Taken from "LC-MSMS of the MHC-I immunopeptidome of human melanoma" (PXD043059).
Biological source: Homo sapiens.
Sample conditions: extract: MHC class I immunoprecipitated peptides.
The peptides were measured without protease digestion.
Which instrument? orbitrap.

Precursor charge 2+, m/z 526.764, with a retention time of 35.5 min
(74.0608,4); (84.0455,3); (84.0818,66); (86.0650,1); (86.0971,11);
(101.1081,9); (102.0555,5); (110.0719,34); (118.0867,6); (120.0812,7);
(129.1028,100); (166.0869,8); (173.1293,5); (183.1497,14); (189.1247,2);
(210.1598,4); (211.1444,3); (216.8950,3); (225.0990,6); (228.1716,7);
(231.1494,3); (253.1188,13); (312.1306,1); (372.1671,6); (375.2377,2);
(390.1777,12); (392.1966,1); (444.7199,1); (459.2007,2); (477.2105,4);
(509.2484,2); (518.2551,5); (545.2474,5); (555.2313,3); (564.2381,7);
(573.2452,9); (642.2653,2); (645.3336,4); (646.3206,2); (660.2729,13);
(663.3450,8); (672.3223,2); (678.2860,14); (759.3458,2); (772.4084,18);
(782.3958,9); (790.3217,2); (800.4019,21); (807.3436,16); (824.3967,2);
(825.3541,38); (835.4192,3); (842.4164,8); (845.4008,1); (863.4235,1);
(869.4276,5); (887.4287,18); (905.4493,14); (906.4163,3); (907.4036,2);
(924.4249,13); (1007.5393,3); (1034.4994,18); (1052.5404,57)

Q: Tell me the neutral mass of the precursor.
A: It is 1051.513 Da, since (m/z − 1.00728) × 2 gives that value.

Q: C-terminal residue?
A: That is phenylalanine (F).

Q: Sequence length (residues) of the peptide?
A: Peptide length = 9 residues.

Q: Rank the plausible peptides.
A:
#1 KVFNSSHSF: 99%

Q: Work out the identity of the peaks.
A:
84.08,imm(K-17)
825.35,y7
110.07,imm(H)
800.40,b7
887.43,b8
772.41,a7
807.34,y7-18
678.29,y6
924.42,y8
660.27,y6-18
253.12,y2
390.18,y3
101.11,a1
782.40,b7-18
663.35,b6
166.09,y1
120.08,imm(F)
564.24,y5
228.17,b2
225.10,int(SH)
372.17,y3-18
518.26,parent-17^2
869.43,b8-18
210.16,b2-18
477.21,y4
645.33,b6-18
211.14,b2-17
906.42,y8-18
646.32,b6-17
375.24,b3
907.40,y8-17
459.20,y4-18
392.20,b7-17^2
312.13,int(SSH)

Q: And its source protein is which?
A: Ubiquitin-like modifier-activating enzyme ATG7 (ATG7, O95352), residues 667 to 675.

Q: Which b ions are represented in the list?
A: b2, b3, b6, b7 and b8.

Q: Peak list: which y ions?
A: y1, y2, y3, y4, y5, y6, y7 and y8.

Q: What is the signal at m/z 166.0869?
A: The annotation at m/z 166.0869 is y1, which stands for the last residue (F), charge 1+.